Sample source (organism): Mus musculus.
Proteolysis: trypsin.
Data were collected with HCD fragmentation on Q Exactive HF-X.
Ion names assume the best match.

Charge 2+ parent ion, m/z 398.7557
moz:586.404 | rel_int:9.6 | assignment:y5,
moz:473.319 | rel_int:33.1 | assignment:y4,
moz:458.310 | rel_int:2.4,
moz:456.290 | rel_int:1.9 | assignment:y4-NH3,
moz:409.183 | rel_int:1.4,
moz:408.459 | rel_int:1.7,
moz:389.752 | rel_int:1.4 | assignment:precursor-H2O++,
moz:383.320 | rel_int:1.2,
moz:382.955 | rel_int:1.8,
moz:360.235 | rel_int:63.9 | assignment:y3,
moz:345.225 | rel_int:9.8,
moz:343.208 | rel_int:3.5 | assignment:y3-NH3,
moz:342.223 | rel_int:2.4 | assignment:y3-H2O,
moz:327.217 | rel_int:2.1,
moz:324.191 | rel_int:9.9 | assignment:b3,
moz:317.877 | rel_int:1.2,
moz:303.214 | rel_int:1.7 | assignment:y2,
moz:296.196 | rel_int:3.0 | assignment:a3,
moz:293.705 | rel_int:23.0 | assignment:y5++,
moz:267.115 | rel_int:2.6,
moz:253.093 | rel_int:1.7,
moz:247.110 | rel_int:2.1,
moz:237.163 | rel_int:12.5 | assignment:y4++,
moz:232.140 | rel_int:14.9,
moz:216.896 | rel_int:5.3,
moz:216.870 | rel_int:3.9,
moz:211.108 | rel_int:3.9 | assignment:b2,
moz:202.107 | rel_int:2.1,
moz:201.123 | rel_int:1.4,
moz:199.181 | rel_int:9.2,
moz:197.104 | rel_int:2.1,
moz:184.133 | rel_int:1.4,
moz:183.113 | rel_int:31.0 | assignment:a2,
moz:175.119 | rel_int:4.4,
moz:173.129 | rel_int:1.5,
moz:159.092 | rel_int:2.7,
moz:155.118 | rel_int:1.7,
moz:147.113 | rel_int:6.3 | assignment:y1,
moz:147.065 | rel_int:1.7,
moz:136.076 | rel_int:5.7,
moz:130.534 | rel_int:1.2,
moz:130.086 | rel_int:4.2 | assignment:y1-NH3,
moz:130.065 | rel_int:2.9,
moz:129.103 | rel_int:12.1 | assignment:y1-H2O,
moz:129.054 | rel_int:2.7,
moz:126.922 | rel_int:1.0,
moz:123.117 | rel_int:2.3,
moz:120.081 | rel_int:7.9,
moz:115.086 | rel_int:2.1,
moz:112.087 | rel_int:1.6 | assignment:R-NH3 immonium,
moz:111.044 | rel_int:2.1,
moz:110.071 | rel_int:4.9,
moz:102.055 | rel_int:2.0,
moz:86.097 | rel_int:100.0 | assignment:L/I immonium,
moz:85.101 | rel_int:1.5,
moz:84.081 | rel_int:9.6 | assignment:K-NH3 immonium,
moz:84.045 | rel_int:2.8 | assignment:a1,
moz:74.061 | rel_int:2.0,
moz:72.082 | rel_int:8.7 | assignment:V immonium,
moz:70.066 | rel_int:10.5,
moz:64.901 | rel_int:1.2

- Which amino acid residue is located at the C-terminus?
  That is lysine (K).

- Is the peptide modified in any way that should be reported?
  Yes. On the peptide: cyclisation to pyroglutamate on the N-terminus.

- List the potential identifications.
  [Gln->pyro-Glu]-QVLLGRK - highly likely